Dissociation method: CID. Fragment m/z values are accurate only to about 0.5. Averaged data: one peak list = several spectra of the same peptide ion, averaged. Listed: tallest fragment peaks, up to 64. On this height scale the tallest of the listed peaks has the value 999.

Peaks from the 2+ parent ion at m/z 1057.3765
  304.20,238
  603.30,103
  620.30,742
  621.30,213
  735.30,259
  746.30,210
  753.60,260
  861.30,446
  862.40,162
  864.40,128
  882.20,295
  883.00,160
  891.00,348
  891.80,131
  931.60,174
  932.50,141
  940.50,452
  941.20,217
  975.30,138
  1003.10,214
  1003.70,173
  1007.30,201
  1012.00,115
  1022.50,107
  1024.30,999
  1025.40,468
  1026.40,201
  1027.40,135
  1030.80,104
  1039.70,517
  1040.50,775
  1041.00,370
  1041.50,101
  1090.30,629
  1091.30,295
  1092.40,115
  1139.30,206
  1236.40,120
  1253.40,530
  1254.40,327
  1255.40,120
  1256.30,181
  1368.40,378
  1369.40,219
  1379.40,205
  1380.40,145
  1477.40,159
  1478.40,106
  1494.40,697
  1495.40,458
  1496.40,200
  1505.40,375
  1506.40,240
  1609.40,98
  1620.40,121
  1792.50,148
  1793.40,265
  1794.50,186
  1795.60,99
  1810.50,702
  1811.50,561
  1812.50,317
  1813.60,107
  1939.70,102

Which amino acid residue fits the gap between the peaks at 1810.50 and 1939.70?
Between the peaks lies a gap of 129.20, matching glutamate (E), for which the residue mass is 129.04.

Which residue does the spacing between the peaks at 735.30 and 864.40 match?
Between the peaks lies a gap of 129.10, matching glutamate (E), for which the residue mass is 129.04.

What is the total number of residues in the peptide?
Length: 17 residues.

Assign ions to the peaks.
y2 304.20, y5 620.30, y6 735.30, y7 864.40, y8 1024.30, y9 1139.30, y10 1253.40, y11 1368.40, y12 1505.40, y13 1620.40, y14++ 891.00, y15++ 940.50, b6 746.30, b7 861.30, b8 975.30, b9 1090.30, b11 1379.40, b12 1494.40, b15 1810.50, b16 1939.70, y8-NH3 1007.30, y10-NH3 1236.40, b12-NH3 1477.40, b15-H2O 1792.50, y5 M+1 621.30, b7 M+1 862.40, y8 M+1 1025.40, b9 M+1 1091.30, y10 M+1 1254.40, y11 M+1 1369.40, b11 M+1 1380.40, b12-NH3 M+1 1478.40, b12 M+1 1495.40, y12 M+1 1506.40, b15 M+1 1811.50

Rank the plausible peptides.
AYVC[+57.0215]DHDNDC[+57.0215]EDNSDER
Chance of being right: 99%
Competing matches: none found

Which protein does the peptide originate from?
Low-density lipoprotein receptor-related protein 2 (Lrp2, P98158), residues 199 to 215.

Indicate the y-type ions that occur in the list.
y2, y5, y6, y7, y8, y9, y10, y11, y12, y13, y14 and y15.

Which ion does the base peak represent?
The ion observed at m/z 1024.30 is y8. It represents the last 8 residues (CEDNSDER), charge 1+.

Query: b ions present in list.
b6, b7, b8, b9, b11, b12, b15 and b16.